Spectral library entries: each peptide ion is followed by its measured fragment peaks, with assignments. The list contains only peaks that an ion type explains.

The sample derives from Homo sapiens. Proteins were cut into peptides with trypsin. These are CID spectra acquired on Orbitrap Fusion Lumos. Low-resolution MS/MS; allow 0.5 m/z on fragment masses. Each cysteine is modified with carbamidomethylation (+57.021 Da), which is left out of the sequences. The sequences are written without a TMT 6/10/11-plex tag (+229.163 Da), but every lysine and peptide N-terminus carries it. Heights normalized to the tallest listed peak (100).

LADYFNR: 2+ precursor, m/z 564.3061
175.10 3 y1
272.14 3 y2-NH3
315.31 3 a1
343.31 7 b1
414.31 4 b2
529.38 100 b3
530.36 2 b3 isotope
555.66 36 p-H2O++
582.32 3 y4-NH3
599.35 98 y4
600.34 3 y4 isotope
692.43 16 b4
714.44 4 y5
785.41 14 y6
839.50 14 b5
953.55 15 b6
954.57 2 b6 isotope
Assignment confidence: near certain

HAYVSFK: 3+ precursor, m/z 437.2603
136.13 3 imm(Y)
262.22 10 y2++
301.24 45 b3++
305.81 24 y3++
350.78 100 b4++
355.27 16 y4++
367.29 8 b1
368.42 1 b1 isotope
376.30 65 y1
377.28 5 y1 isotope
385.32 53 b5-H2O++
394.28 55 b5++
410.40 3 a2
431.31 24 p-H2O+++
458.81 21 b6-H2O++
467.96 2 b6++
523.40 56 y2
524.39 5 y2 isotope
592.40 5 y3-H2O
601.39 47 b3
602.36 5 b3 isotope
610.42 96 y3
611.32 11 y3 isotope
700.45 25 b4
701.42 4 b4 isotope
709.47 10 y4
710.39 2 y4 isotope
769.53 4 b5-H2O
787.51 5 b5
Assignment confidence: near certain

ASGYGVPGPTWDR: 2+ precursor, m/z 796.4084
301.25 10 b1
388.29 7 b2
445.31 9 b3
446.30 4 b3 isotope
580.42 8 a4
608.42 14 b4
609.38 7 b4 isotope
665.43 43 b5
674.32 5 y5
731.41 4 y6
736.51 28 a6
764.54 100 b6
811.49 9 y7-NH3
828.48 55 y7
918.58 5 b8
927.56 4 y8
984.57 10 y9
1116.61 3 b10
1204.69 5 y11
1291.68 6 y12
1417.73 9 b12
Assignment confidence: near certain

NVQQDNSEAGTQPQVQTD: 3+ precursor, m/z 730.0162
235.09 7 y2
345.19 6 y3-H2O
363.21 7 y3
443.32 6 b2
508.31 12 b7++
571.38 10 b3
572.78 15 b8++
608.40 28 b9++
636.92 16 b10++
678.49 19 b11-H2O++
682.42 4 b4-NH3
687.38 100 y6
688.40 6 y6 isotope
699.48 9 b4
742.54 31 b12-H2O++
751.39 14 b12++
814.44 5 b5
815.43 11 y7
855.05 7 b14-H2O++
864.03 4 b14++
904.56 19 b15-H2O++
913.57 48 b15++
916.55 5 y8
928.54 10 b6
955.52 6 y9-H2O
968.63 27 b16-H2O++
973.53 14 y9
977.55 27 b16++
1015.56 5 b7
1026.61 4 y10-H2O
1044.60 10 y10
1144.63 13 b8
1215.63 8 b9
1501.73 21 b12
1502.74 3 b12 isotope
Assignment confidence: near certain

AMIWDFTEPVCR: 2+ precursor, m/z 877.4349
301.18 12 b1
404.18 10 a2
432.28 30 b2
514.33 14 y4-NH3
517.40 9 a3
531.28 44 y4
545.35 28 b3
652.78 9 y10-H2O++
660.39 10 y5
731.40 13 b4
761.48 13 y6
846.56 100 b5
908.49 72 y7
1023.49 12 y8
1209.55 18 y9
1223.61 30 b8
Assignment confidence: near certain